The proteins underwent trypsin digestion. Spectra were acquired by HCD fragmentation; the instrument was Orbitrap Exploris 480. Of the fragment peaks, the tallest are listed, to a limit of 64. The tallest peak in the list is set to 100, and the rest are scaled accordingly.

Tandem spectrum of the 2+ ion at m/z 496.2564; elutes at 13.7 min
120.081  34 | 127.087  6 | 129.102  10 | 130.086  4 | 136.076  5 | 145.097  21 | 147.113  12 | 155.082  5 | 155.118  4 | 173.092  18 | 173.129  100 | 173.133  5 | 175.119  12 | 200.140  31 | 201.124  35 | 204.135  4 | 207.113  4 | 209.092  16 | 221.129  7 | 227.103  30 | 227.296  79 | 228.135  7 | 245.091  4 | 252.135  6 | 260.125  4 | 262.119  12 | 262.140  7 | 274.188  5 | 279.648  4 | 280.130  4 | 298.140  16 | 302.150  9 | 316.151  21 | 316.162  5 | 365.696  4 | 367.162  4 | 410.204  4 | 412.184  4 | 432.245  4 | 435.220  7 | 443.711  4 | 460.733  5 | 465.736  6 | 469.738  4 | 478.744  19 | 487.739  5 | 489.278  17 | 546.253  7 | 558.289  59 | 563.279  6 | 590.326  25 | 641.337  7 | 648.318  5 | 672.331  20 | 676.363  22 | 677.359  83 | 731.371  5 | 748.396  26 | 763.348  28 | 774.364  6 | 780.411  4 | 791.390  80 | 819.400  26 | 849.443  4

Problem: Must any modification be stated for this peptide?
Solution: No, none to report.

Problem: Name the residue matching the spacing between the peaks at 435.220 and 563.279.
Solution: Measured gap 128.059 versus residue mass 128.059: a match to glutamine (Q).

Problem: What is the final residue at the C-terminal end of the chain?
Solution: Residue: lysine (K).

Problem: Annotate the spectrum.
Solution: y1-H2O = 129.102, y1-NH3 = 130.086, y1 = 147.113, a2 = 173.129, b2 = 201.124, b3-H2O = 298.140, b3 = 316.151, y4 = 435.220, parent-NH3^2+ = 487.739, y5-NH3 = 546.253, y5 = 563.279, y6 = 676.363, y7-NH3 = 774.364, y7 = 791.390

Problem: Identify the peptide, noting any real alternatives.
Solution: {"SLDLQNSSK": 0.99}